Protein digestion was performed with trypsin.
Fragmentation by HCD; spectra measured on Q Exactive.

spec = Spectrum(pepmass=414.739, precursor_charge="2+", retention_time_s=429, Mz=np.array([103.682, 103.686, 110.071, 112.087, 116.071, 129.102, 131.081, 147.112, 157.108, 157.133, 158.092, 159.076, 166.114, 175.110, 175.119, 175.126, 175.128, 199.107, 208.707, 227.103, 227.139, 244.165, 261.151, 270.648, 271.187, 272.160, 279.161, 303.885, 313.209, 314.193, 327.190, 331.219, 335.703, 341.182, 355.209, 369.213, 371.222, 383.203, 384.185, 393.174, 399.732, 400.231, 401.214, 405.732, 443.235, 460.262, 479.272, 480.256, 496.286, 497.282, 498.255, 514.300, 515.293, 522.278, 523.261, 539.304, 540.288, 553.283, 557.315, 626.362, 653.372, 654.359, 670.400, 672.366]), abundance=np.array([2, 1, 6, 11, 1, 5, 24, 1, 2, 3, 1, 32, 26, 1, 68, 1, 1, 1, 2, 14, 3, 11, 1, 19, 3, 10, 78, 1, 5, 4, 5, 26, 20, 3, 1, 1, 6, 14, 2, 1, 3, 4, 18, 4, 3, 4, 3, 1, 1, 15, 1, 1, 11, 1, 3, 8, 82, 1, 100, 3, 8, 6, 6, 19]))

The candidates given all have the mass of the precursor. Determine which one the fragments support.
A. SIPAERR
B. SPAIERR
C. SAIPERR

C, SAIPERR. A count of matched b and y ions gives 7 for A, 7 for B and 13 for C.

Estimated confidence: 0.99
Peak labels:
R-NH3 immonium: 112.087
a(2): 131.081
y(1)-H2O: 157.108
y(1)-NH3: 158.092
b(2): 159.076
y(1): 175.119
PE-CO internal: 199.107
PE internal: 227.103
a(3): 244.165
y(4)-NH3++: 270.648
b(3): 272.160
y(4)++: 279.161
y(2)-H2O: 313.209
y(2)-NH3: 314.193
y(5)-NH3++: 327.190
y(2): 331.219
y(5)++: 335.703
b(4): 369.213
y(6)++: 371.222
PER internal: 383.203
parent-H2O++: 405.732
y(3)-NH3: 443.235
y(3): 460.262
IPER internal: 496.286
b(5): 498.255
y(4)-H2O: 539.304
y(4)-NH3: 540.288
y(4): 557.315
a(6): 626.362
y(5)-NH3: 653.372
b(6): 654.359
y(5): 670.400